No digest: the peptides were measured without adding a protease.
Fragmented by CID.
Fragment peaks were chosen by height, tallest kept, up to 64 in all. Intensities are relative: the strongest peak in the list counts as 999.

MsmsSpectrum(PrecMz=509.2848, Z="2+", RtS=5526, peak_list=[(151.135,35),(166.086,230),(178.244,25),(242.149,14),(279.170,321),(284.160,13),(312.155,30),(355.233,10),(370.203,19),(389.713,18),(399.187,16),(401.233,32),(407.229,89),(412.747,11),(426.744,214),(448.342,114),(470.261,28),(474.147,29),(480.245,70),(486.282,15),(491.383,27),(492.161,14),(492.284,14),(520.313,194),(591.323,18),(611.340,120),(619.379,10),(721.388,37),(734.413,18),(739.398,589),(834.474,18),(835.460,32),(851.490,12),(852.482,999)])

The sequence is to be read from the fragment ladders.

The precursor sits at m/z 509.2848 with charge 2+, so the neutral mass is 1016.555 Da.

y series (read from the C-terminus; start 19.018, water plus a proton):
y1 166.086: +147.068 = F
y2 279.170: +113.084 = L/I
y3 407.229: +128.059 = Q
y4 520.313: +113.084 = L/I
y5 619.379: +99.066 = V
y6 734.413: +115.034 = D
The gap from the last y ion to the whole peptide (MH+) is 283.15, which corresponds to a mass that would fit P + W

The b ladder begins at 1.007 (a proton) and is read from the N-terminus:
b(n) 284.160: +283.153 = an unresolved gap
b(n) 399.187: +115.027 = D
b(n) 611.340: +212.153 = a mass that would fit L/I + V
b(n) 739.398: +128.058 = Q
b(n) 852.482: +113.084 = L/I
Last b ion to MH+ minus water: 147.07 = F

Together the steps give [gap 283.153]DVLQLF, with each open stretch written as its mass. Any L could be I.

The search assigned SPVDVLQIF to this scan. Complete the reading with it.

SPV accounts for the 283.153 gap (calc. 283.153).
Peptide mass: 1016.554 Da (calculated).

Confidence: 99%
Peak assignments:
b8 852.48
b7 739.40
y2 279.17
y1 166.09
y4 520.31
b6 611.34
y3 407.23
b5-H2O 480.25
b7-H2O 721.39
b8-NH3 835.46
internal PVD 312.16
y6 734.41
b8-H2O 834.47
b4 399.19
internal LQ 242.15
b3 284.16
internal LQI 355.23
y5 619.38